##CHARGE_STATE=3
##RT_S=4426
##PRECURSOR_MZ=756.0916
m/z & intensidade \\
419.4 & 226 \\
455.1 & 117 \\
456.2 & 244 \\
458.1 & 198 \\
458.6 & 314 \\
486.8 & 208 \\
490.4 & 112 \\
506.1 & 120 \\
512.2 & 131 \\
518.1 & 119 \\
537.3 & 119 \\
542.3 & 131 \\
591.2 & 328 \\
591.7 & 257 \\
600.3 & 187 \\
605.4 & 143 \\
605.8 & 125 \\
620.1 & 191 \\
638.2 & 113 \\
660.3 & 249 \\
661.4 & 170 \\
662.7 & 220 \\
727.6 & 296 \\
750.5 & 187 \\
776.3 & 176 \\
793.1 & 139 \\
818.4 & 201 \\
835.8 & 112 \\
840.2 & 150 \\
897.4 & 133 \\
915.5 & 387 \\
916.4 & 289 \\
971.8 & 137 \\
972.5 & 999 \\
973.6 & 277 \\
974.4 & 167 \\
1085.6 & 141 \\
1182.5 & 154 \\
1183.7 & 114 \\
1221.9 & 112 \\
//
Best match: LPSDSKVPIIMIGPGTGLAPFR, strong, 90%
Error: -1.1 ppm; Intensity explained: 43%; Measured neutral mass: 2265.253 Da
Labelled peaks:
mz,ion
458.6,y9^2
486.8,y10^2
490.4,y4
591.2,b11^2
660.3,y6
818.4,y8
915.5,y9
916.4,y9 M+1
972.5,y10
973.6,y10 M+1
1085.6,y11

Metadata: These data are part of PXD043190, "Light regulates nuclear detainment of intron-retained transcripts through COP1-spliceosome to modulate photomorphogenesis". Organism of origin: Arabidopsis thaliana. The sample: genotype: DCS6 overexpression (YFP tag); treatment: immunoprecipitation bait DCS6 (YFP tag). Digestion enzyme: trypsin. Run on Orbitrap Fusion, fragmented with HCD. Fragments were measured at unit resolution, so match them within 0.5 m/z.